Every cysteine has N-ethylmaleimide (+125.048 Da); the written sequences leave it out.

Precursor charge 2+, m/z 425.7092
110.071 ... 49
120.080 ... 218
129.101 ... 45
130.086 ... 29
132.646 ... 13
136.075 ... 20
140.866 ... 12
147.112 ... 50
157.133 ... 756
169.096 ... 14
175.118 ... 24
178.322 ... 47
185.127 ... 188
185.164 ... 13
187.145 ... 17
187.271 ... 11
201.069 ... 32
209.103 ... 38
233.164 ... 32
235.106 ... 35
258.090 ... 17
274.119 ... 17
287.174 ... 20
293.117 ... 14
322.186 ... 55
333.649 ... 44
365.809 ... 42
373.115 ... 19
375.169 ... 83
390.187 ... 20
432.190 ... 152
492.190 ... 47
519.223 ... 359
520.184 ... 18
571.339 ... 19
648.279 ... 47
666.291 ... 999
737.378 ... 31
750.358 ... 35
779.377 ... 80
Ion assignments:
120.080 → Imm-F
129.101 → y1-H2O
130.086 → y1-NH3
147.112 → y1
157.133 → a2
185.127 → b2
235.106 → internal-FS
333.649 → y5++
373.115 → internal-SGC
375.169 → y2
390.187 → y6++
432.190 → y3
519.223 → y4
520.184 → internal-FSGC
648.279 → y5-H2O
666.291 → y5
779.377 → y6
Possible identities: {"ALFSGCK": 0.99}
Modified residues: only the fixed ones; Theoretical neutral mass: 849.4055 Da; Precursor mass error: -1.9 ppm; Intensity explained: 84%; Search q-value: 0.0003; Observed mass: 849.404 Da

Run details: The study's record names Yarrowia lipolytica and Rhodotorula toruloides. The sample: strain: IFO0880; material: cells; method: label-free data-dependent acquisition, Orbitrap Fusion Lumos. The protease here was trypsin. The fragmentation method was HCD.